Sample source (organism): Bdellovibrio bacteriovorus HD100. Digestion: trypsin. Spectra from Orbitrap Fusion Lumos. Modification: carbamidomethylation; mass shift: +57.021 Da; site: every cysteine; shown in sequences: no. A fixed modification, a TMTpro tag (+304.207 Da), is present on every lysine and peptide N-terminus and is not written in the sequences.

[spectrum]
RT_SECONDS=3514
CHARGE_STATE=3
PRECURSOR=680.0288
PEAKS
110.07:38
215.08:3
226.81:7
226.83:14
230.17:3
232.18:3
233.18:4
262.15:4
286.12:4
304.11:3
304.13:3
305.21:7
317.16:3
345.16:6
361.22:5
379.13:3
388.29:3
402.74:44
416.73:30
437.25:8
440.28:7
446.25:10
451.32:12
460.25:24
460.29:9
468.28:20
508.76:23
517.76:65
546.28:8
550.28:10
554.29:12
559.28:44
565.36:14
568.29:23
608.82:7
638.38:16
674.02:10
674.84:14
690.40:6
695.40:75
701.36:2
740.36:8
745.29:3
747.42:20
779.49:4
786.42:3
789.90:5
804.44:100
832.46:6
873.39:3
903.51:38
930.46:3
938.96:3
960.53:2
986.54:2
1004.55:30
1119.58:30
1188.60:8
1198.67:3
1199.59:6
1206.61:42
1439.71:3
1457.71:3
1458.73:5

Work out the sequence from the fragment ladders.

The precursor is at m/z 680.0288, its charge is 3+, and its neutral mass is 2037.065 Da.

The y-ion series, read from the C-terminus, with a start of 19.018 (water plus a proton):
y2 262.15: +243.13 = perhaps R + S (order unknown)
y3 361.22: +99.07 = V
y4 460.29: +99.07 = V
y6 690.40: +230.11 = perhaps E + T, or M + V (order unknown)
y7 747.42: +57.02 = G
y8 804.44: +57.02 = G
y9 903.51: +99.07 = V
y10 1004.55: +101.04 = T
y11 1119.58: +115.03 = D
y12 1206.61: +87.03 = S
y? 1457.71: +251.10 = perhaps H + N (order unknown)
Difference between MH+ and the last y ion: 580.36 = perhaps L/I + Y, after taking off the terminal +304.21 (order unknown)

From a start of one proton (1.007), the b ions read from the N-terminal end:
b1 468.28: +467.27 = Y with the terminal +304.21
b3 638.38: +170.10 = perhaps A + V, or G + L/I (order unknown)
b4 695.40: +57.02 = G
b5 832.46: +137.06 = H

From b 468.28, y 1457.71 and the neutral mass: 113.09 = L/I
From b 638.38, y 1457.71 and the neutral mass: 57.01 = G

Combined: YLGGHSDTVGG[230.11]VV[243.13]. These steps give only the mass of each gap. L stands for leucine or isoleucine, which have the same mass.

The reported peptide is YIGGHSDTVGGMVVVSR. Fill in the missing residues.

- MV: calculated 230.109, observed 230.11
- SR: calculated 243.133, observed 243.13
Calculated mass 2037.064 Da; observed 2037.065 Da.

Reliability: secure
Peak annotations:
| m/z | ion |
|---|---|
| 110.07 | immonium H |
| 262.15 | y2 |
| 304.11 | internal SDT |
| 305.21 | tag ion |
| 345.16 | internal VGGM |
| 361.22 | y3 |
| 416.73 | b5(2+) |
| 440.28 | a1 |
| 460.25 | b6(2+) |
| 460.29 | y4 |
| 468.28 | b1 |
| 508.76 | b7-H2O(2+) |
| 517.76 | b7(2+) |
| 559.28 | b8-H2O(2+) |
| 568.29 | b8(2+) |
| 608.82 | b9-H2O(2+) |
| 638.38 | b3 |
| 674.02 | parent-H2O(3+) |
| 674.84 | b11(2+) |
| 690.40 | y6 |
| 695.40 | b4 |
| 740.36 | b12(2+) |
| 747.42 | y7 |
| 789.90 | b13(2+) |
| 804.44 | y8 |
| 832.46 | b5 |
| 903.51 | y9 |
| 986.54 | y10-H2O |
| 1004.55 | y10 |
| 1119.58 | y11 |
| 1188.60 | y12-H2O |
| 1206.61 | y12 |
| 1439.71 | y15-H2O |
| 1457.71 | y15 |